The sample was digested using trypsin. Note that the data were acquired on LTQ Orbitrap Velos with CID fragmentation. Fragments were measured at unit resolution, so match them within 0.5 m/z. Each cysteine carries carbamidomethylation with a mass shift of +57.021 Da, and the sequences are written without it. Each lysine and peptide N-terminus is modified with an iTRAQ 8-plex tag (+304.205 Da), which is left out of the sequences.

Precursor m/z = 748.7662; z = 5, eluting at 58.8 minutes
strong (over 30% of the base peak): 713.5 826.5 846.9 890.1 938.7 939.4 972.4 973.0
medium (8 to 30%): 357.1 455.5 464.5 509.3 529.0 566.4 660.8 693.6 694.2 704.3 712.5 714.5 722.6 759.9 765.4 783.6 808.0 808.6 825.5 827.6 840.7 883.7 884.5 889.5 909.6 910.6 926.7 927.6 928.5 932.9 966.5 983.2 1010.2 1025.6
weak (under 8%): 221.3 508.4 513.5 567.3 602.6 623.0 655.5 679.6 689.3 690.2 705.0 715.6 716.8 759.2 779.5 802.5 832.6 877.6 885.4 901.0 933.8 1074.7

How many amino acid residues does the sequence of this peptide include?
Residue count: 27.

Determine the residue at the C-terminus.
K, that is, lysine.

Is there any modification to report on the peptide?
Affirmative: oxidation on M19 and oxidation on M25.

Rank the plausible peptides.
* GFGFITFEDEQSVDQAVNM(ox)HFHDIM(ox)GK (very high)

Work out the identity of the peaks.
  508.4 y2
  655.5 y3
  783.6 y10++
  693.6 y15+++
  722.6 y16+++
  765.4 y17+++
  846.9 y19+++
  972.4 y22+++
  1010.2 y23+++
  509.3 b2
  566.4 b3
  713.5 b4
  826.5 b5
  927.6 b6
  464.5 b6++
  1074.7 b7
  939.4 b14++
  909.6 b6-H2O
  567.3 b3 M+1
  714.5 b4 M+1
  827.6 b5 M+1
  910.6 b6-H2O M+1
  928.5 b6 M+1